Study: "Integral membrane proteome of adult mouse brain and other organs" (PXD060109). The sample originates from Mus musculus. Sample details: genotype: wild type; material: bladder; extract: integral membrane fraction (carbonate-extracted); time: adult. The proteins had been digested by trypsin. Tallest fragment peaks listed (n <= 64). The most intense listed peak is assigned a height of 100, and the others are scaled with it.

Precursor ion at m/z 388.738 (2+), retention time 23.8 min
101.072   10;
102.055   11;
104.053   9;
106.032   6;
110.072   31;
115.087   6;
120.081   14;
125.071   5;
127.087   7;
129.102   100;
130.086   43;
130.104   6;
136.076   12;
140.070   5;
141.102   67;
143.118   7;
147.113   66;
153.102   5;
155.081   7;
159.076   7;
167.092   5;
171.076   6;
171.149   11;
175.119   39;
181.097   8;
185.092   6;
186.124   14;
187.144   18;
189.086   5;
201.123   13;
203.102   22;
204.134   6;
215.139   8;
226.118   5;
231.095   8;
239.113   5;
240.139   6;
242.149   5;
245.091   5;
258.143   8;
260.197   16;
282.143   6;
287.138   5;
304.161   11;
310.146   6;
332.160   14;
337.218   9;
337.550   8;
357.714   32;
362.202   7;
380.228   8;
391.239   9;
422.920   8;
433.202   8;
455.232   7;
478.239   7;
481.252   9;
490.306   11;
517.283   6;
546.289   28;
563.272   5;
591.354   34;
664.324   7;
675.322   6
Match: TGKVMIK (prob. 98%)
Modified residues: none | Chemical formula: C34H65N9O9S | Calculated monoisotopic mass: 775.4626 Da | Matched intensity: 31% | Bond coverage: 5 of 6 | Taxon: Mus musculus | Observed mass: 775.461 Da | Residues the ladder does not order: T1-G2
Identified fragments: y1 (147.11); y2 (260.20); y3 (391.24); y4 (490.31); b2 (159.08); b5 (517.28); y1-H2O (129.10); y1-NH3 (130.09); precursor-NH3(2+) (380.23); imm(M) (104.05); y1-H2O M+1 (130.10)